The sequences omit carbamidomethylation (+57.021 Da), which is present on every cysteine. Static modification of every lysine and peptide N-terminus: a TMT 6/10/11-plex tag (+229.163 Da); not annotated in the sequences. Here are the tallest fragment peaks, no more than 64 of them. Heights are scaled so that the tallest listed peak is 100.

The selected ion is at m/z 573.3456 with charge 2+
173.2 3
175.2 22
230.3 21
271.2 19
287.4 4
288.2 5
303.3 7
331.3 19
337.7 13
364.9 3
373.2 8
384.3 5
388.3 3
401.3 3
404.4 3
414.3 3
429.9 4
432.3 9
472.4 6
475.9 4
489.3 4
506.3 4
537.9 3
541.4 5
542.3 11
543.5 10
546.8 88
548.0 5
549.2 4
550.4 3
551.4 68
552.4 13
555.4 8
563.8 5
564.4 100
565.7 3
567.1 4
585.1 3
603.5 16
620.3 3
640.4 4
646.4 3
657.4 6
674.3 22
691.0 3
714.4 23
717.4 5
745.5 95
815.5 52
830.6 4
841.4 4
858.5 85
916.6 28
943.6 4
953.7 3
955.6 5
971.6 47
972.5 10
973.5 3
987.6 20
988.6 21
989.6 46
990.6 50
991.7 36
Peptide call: TTGNAAILR, 0.99
Calculated mass: 1144.6767 Da
Precursor error: -0.1 ppm
Intensity explained: 53%
Backbone bonds with an ion: 8 of 8
Species: Paratrimastix pyriformis
Residues the ladder does not order: none
Identified fragments:
173.2 3 unknown
175.2 22 y(1)
230.3 21 unknown
271.2 19 y(2)-NH3
287.4 4 unknown
288.2 5 y(2)
303.3 7 a(1)
331.3 19 b(1)
337.7 13 unknown
364.9 3 unknown
373.2 8 unknown
384.3 5 y(3)-NH3
388.3 3 unknown
401.3 3 y(3)
404.4 3 a(2)
414.3 3 b(2)-H2O
429.9 4 unknown
432.3 9 b(2)
472.4 6 y(4)
475.9 4 unknown
489.3 4 b(3)
506.3 4 unknown
537.9 3 unknown
541.4 5 unknown
542.3 11 unknown
543.5 10 unknown
546.8 88 unknown
548.0 5 unknown
549.2 4 unknown
550.4 3 unknown
551.4 68 unknown
552.4 13 unknown
555.4 8 unknown
563.8 5 unknown
564.4 100 precursor-H2O 2+
565.7 3 unknown
567.1 4 unknown
585.1 3 unknown
603.5 16 b(4)
620.3 3 unknown
640.4 4 y(6)-NH3
646.4 3 a(5)
657.4 6 unknown
674.3 22 b(5)
691.0 3 unknown
714.4 23 y(7)
717.4 5 a(6)
745.5 95 b(6)
815.5 52 y(8)
830.6 4 a(7)
841.4 4 b(7)-NH3
858.5 85 b(7)
916.6 28 unknown
943.6 4 a(8)
953.7 3 b(8)-H2O
955.6 5 unknown
971.6 47 b(8)
972.5 10 b(8) M+1
973.5 3 unknown
987.6 20 unknown
988.6 21 unknown
989.6 46 unknown
990.6 50 unknown
991.7 36 unknown

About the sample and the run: Sample organism: Paratrimastix pyriformis. The sample: material: cells; tmt channels: differential centrifugation subcellular fractions (LOPIT). The digestion used trypsin. Instrument: Orbitrap Fusion (fragmentation by CID). MS2 resolution: low (0.5 m/z tolerance).